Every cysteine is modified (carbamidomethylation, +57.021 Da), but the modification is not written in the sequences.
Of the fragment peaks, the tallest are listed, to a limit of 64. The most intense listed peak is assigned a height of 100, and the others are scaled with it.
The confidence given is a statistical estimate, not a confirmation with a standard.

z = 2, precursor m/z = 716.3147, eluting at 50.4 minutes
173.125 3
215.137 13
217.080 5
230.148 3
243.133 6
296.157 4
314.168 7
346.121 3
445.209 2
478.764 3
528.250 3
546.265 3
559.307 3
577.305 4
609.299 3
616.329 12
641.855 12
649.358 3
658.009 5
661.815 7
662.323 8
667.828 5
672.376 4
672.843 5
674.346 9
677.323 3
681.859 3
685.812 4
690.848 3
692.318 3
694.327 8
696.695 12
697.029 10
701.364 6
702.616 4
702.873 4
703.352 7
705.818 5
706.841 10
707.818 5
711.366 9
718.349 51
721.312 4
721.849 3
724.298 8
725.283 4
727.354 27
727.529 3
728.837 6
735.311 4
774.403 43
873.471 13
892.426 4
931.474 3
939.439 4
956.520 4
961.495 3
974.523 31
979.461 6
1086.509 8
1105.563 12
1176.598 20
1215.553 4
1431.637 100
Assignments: 217.080 (b2) | 346.121 (b3) | 939.439 (y8) | 1086.509 (y9) | 1215.553 (y10)
Possible sequences: {"SEEFQSFDVSEK": "90%"}
Formula: C62H90N14O25 | Calculated mass: 1430.6202 Da | Matched intensity: 4% | Backbone bonds with an ion: 3 of 11 | Measured neutral mass: 1430.615 Da

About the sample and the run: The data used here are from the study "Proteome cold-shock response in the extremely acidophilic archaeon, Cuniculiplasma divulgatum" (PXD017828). In terms of species, the sample is from Cuniculiplasma divulgatum. enzyme=trypsin.